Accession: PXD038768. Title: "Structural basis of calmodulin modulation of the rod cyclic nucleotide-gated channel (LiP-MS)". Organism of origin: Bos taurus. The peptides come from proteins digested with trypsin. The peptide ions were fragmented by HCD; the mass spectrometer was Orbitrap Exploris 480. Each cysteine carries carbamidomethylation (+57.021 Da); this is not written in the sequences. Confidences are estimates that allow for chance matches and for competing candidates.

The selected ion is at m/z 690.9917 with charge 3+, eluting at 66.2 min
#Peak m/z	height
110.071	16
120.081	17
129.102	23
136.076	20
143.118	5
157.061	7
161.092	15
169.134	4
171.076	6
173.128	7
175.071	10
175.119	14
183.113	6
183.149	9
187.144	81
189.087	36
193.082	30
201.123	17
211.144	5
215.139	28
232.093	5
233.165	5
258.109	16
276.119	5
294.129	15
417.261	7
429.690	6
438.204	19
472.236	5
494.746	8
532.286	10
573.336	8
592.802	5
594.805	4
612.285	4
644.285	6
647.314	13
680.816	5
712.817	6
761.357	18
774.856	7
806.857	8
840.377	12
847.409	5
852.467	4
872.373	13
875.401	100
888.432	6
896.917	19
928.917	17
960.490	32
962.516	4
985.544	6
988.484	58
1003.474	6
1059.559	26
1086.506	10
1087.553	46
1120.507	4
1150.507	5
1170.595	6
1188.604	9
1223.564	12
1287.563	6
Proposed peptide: TIIMSTHHM(+15.99)DEADILGDR
How sure: 0.99
Close rivals: none in contention
Chemical formula: C85H139N25O31S2 | Monoisotopic mass: 2069.9510 Da | Explained intensity: 31% | Bond coverage: 10 of 17 | Source protein: Retinal-specific phospholipid-transporting ATPase ABCA4 (ABCA4, F1MWM0) | Taxon: Bos taurus | Precursor neutral mass: 2069.953 Da | Residues the ladder does not order: T1-I2, S5-T6, E11-D13, I14-D17
Peak annotations: 175.119 [y(1)+]; 573.336 [y(5)+]; 888.432 [y(8)+]; 1003.474 [y(9)+]; 1150.507 [y(10)+]; 1287.563 [y(11)+]; 644.285 [y(11)++]; 712.817 [y(12)++]; 806.857 [y(14)++]; 872.373 [y(15)++]; 928.917 [y(16)++]; 215.139 [b(2)+]; 1086.506 [y(10)-CH4SO+]; 1223.564 [y(11)-CH4SO+]; 612.285 [y(11)-CH4SO++]; 680.816 [y(12)-CH4SO++]; 774.856 [y(14)-CH4SO++]; 840.377 [y(15)-CH4SO++]; 896.917 [y(16)-CH4SO++]; 187.144 [a(2)+]; 110.071 [immonium H]